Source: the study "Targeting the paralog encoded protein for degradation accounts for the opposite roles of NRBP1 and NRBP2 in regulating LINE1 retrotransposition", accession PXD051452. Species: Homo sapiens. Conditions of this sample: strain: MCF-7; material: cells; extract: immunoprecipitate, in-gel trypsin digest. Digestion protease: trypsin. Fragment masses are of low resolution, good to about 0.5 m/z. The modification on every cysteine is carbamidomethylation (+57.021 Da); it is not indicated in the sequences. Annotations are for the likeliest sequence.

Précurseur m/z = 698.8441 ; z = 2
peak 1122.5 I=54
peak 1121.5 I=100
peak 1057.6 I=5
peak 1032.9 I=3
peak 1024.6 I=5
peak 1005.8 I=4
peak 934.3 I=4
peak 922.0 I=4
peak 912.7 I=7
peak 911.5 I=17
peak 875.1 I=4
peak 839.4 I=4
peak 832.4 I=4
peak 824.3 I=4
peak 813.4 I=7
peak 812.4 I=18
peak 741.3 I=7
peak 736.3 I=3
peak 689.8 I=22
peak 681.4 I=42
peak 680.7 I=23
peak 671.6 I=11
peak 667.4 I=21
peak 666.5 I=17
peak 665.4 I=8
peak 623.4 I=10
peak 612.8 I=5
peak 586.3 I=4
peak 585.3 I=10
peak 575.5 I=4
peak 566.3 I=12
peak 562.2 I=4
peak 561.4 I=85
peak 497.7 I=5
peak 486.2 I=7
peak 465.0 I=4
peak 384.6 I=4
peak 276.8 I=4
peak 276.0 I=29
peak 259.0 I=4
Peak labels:
| m/z | ion |
|---|---|
| 566.3 | y6 |
| 665.4 | y7 +V |
| 812.4 | y8 +M[Oxidation] |
| 911.5 | y9 +V |
| 1024.6 | y10 +L |
| 1121.5 | y11 +P |
| 561.4 | y11(2+) |
| 276.0 | b2 +M[Oxidation]Q |
| 486.2 | b4 +PL |
| 585.3 | b5 +V |
| 259.0 | b2-NH3 |
| 689.8 | p-H2O(2+) |
| 586.3 | b5 isotope |
| 912.7 | y9 isotope |
| 1122.5 | y11 isotope |
Rank 1: M[Oxidation]QPLVM[Oxidation]VSSGSTK - very strong, 99%
Elemental formula: C57H101N15O21S2
Intensity explained: 65%
Cleavages seen: 6 of 12
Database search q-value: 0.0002
Order not shown by the fragments: M1-Q2, S8-K13